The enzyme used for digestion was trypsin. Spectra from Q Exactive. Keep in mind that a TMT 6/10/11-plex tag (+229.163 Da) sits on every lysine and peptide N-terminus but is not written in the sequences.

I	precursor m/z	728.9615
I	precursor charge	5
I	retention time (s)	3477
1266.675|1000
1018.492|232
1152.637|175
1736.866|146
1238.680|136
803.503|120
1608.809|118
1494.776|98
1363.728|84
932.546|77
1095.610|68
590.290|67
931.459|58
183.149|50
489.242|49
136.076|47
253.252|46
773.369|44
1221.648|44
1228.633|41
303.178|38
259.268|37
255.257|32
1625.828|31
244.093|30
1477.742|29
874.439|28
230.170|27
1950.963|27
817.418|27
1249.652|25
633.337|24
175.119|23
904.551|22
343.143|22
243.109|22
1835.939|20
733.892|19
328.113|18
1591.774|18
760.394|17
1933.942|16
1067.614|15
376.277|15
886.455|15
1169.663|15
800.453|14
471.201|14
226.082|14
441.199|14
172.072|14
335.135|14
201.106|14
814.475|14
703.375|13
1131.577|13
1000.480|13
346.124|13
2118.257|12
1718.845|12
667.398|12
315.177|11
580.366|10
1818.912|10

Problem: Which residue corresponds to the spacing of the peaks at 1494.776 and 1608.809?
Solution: For a gap of 114.033, the match is asparagine (N), with residue mass 114.043.

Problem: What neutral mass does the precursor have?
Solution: 3639.771 Da, obtained as 5 × (m/z − 1.00728).

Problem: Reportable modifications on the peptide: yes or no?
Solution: No modifications to list.

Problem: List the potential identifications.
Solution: KTDEYGNPMNQVDQYGNPISGGGGLTGEAGR [high]

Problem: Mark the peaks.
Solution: {"immonium Y": 136.076, "internal GN": 172.072, "y1": 175.119, "cleaved tag": 230.170, "internal NQ": 243.109, "internal DQ": 244.093, "y3": 303.178, "internal TDE-18": 328.113, "internal YGN": 335.135, "internal NPM": 343.143, "internal TDE": 346.124, "internal PMNQ": 471.201, "y5": 489.242, "y6": 590.290, "y7": 703.375, "y8": 760.394, "y17-17^2": 773.369, "b3": 803.503, "y9": 817.418, "y10": 874.439, "a4": 904.551, "y11": 931.459, "b4": 932.546, "y12-18": 1000.480, "y12": 1018.492, "a5": 1067.614, "b5": 1095.610, "y13": 1131.577, "b6": 1152.637, "y14": 1228.633, "a7": 1238.680, "b7-17": 1249.652, "b7": 1266.675, "b8": 1363.728, "b9-17": 1477.742, "b9": 1494.776, "b10-17": 1591.774, "b10": 1608.809, "b11-18": 1718.845, "b11": 1736.866, "b12-17": 1818.912, "b12": 1835.939, "b13-17": 1933.942, "b13": 1950.963}

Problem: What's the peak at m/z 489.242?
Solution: At m/z 489.242 the ion is y5, which denotes the last 5 residues (GEAGR), charge 1+.